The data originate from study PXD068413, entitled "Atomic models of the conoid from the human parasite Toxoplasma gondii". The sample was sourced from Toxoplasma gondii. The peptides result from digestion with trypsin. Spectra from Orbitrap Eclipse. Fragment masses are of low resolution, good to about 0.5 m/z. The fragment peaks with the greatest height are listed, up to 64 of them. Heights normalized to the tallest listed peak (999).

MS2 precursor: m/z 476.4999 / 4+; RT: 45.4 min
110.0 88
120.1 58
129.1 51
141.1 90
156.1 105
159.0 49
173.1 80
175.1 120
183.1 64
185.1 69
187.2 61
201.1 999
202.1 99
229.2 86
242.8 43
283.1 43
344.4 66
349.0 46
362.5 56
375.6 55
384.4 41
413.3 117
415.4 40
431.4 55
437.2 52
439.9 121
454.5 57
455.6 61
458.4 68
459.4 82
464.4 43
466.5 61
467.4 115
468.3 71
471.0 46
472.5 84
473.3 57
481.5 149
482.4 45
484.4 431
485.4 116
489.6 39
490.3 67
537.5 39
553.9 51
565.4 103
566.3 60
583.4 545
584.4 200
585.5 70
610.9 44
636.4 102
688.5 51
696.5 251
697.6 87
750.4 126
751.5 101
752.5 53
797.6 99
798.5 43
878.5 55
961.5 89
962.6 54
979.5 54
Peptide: DIDALHQANQTLVATHR
ID confidence: 0.99
Molecular formula: C80H131N27O27 | Calculated mass: 1901.9708 Da | Precursor mass error: -0.1 ppm | Explained intensity: 58% | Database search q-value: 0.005 | Protein match: EF hand domain-containing protein (TGME49_227800, S8GFP6) | Residues whose order the peaks leave open: D1-I2, D3-A4, H6-Q10, T15-H16
Assignments: 175.1 y1; 413.3 y3; 484.4 y4; 242.8 y4²⁺; 583.4 y5; 696.5 y6; 797.6 y7; 688.5 y12²⁺; 459.4 y12³⁺; 229.2 b2; 415.4 b4; 553.9 b10²⁺; 467.4 y4-NH3; 565.4 y5-H2O; 961.5 b9-NH3; 201.1 a2; 110.0 immonium H; 485.4 y4 isotope; 584.4 y5 isotope; 697.6 y6 isotope; 798.5 y7 isotope; 962.6 b9-NH3 isotope